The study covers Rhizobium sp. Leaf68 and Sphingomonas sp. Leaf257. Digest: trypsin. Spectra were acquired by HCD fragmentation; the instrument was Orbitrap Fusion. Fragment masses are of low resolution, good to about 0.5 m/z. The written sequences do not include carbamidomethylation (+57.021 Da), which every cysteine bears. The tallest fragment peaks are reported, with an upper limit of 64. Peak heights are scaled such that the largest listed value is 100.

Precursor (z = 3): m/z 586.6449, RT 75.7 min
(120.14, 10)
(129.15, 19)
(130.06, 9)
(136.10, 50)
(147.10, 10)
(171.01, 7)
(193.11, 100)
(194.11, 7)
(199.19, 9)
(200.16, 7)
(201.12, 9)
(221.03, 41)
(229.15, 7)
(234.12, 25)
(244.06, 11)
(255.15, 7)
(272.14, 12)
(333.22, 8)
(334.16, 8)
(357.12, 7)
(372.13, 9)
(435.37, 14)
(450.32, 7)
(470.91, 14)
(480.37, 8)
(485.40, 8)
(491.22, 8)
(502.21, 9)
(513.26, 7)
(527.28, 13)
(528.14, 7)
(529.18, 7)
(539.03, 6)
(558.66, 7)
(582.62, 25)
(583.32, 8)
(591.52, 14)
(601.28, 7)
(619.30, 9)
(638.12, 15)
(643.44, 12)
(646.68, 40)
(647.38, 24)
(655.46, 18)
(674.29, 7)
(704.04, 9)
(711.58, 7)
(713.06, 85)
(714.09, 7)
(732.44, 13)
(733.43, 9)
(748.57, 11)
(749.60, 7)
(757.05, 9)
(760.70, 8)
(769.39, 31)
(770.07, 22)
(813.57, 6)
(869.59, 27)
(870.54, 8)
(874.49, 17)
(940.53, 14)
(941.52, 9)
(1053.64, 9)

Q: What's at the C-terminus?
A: Lysine, i.e. K.

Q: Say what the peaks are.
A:
  147.10 y1 +K
  234.12 y2 +S
  333.22 y3 +V
  491.22 y5 +SA
  619.30 y6 +Q
  732.44 y7 +L
  869.59 y8 +H
  435.37 y8^2+
  940.53 y9 +A
  470.91 y9^2+
  1053.64 y10 +L
  527.28 y10^2+
  591.52 y11^2+ +Q
  655.46 y12^2+ +Q
  713.06 y13^2+ +D
  769.39 y14^2+ +L
  221.03 b2 +GY
  334.16 b3 +L
  129.15 y1-H2O
  601.28 y6-H2O
  704.04 y13-H2O^2+
  193.11 a2
  136.10 imm Y
  870.54 y8 isotope
  941.52 y9 isotope

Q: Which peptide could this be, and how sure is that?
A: GYLDQQLAHLQSAVSK, 99%

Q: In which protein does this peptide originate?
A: Cobaltochelatase subunit CobT (cobT, A0A7Y7QZ02, Sphingomonas sanguinis), residues 330 to 345; number of other genes with the same peptide: 3.

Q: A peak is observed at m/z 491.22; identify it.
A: m/z 491.22 is y5: the last 5 residues (SAVSK), charge 1+.

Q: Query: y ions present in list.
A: y1, y2, y3, y5, y6, y7, y8, y9, y10, y11, y12, y13 and y14.